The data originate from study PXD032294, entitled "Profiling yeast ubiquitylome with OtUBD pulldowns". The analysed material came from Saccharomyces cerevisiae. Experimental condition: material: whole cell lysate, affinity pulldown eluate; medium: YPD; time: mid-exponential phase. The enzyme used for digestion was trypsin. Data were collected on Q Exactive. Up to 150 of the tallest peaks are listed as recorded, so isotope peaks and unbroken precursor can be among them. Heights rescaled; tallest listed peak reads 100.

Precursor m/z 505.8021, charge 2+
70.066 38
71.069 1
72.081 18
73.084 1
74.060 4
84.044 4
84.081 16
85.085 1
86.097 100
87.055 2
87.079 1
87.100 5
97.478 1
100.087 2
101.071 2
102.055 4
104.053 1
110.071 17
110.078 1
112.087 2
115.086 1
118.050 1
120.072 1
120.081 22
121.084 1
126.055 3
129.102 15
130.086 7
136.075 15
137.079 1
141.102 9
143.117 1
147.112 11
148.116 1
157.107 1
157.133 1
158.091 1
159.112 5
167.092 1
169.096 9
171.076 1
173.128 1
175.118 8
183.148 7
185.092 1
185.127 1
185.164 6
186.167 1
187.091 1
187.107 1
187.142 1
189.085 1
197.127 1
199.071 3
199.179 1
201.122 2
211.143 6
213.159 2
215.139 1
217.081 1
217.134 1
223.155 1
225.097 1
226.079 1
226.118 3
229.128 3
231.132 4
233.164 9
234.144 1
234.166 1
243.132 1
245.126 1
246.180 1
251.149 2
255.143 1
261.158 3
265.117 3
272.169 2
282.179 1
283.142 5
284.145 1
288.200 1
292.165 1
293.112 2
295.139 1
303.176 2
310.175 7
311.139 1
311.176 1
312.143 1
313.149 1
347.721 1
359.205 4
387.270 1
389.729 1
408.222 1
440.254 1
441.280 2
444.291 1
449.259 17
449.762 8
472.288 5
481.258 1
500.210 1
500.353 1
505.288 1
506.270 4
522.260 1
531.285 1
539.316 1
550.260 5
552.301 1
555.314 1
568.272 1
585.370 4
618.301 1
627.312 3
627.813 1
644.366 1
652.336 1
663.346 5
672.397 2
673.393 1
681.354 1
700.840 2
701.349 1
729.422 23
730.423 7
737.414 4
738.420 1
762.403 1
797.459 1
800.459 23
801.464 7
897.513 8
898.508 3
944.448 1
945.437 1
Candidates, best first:
1) IPAGSLLSPR: 99%
Mass error: -2.4 ppm
Matched intensity: 52%
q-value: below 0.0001
From protein: 5-oxoprolinase (OXP1, P28273)
Residues: 1070-1079
Organism: Saccharomyces cerevisiae
Observed mass: 1009.590 Da
Peaks accounted for: y1+ (175.118) | y2+ (272.169) | y3+ (359.205) | y4+ (472.288) | y5+ (585.370) | y6+ (672.397) | y7+ (729.422) | y8+ (800.459) | y9+ (897.513) | y9++ (449.259) | b2+ (211.143) | b3+ (282.179) | b6+ (539.316) | y1-H2O+ (157.107) | y1-NH3+ (158.091) | y2-NH3+ (255.143) | y9-H2O++ (440.254) | b5-H2O+ (408.222) | a2+ (183.148) | int. PA-CO (141.102) | int. PA (169.096) | int. SL-CO (173.128) | int. SP (185.092) | int. SL (201.122) | int. PAG (226.118) | int. PAGS (313.149) | imm P (70.066) | imm L/I (86.097) | imm R-NH3 (112.087) | imm P M+1 (71.069) | imm L/I M+1 (87.100) | y9++ M+1 (449.762) | y7+ M+1 (730.423) | y8+ M+1 (801.464) | y9+ M+1 (898.508)